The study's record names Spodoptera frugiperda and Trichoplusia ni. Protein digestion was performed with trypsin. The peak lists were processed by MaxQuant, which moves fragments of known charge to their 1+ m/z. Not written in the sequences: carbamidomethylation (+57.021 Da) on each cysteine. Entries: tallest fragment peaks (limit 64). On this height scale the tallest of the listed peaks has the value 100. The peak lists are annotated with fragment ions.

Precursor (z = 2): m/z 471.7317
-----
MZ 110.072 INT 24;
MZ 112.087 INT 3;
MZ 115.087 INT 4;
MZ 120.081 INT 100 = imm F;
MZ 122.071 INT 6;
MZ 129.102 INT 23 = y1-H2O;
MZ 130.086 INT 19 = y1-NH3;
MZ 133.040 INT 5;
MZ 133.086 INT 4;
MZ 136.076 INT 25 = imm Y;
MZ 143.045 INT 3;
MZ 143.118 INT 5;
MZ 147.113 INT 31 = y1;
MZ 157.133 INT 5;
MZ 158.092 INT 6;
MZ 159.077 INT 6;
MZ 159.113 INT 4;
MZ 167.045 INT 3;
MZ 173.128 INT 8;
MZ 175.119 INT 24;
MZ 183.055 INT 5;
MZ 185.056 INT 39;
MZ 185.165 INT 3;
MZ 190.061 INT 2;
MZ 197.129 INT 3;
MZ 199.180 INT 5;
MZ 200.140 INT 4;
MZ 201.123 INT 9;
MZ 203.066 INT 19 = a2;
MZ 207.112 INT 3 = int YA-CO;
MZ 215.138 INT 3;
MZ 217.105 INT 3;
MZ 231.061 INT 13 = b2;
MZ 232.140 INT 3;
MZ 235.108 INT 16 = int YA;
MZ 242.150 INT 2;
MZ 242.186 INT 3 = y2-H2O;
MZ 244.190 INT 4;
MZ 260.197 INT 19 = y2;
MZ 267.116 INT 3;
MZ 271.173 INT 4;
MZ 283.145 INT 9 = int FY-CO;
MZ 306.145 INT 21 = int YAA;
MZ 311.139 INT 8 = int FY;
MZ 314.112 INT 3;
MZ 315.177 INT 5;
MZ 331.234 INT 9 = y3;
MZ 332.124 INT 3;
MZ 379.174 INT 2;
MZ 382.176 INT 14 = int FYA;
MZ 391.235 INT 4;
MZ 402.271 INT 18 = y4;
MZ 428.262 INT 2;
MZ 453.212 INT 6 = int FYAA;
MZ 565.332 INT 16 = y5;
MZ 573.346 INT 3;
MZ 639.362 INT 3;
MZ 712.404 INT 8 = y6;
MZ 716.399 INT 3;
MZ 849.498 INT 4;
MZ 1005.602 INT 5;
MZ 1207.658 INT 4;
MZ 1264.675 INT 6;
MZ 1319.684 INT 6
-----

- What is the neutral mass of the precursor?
  Taking the proton mass 1.00728 off the m/z and then multiplying by 2 gives 941.449 Da.

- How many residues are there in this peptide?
  8 residues.

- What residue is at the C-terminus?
  Lysine (K)

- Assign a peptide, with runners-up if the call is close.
  DDFYAAIK
Reliability: 0.99

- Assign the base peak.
  The signal at m/z 120.081 is annotated imm F: the immonium ion of phenylalanine.

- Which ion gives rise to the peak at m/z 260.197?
  Ion: y2. m/z: 260.197. Corresponds to the last 2 residues (IK), charge 1+.

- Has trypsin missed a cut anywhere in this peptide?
  No, none.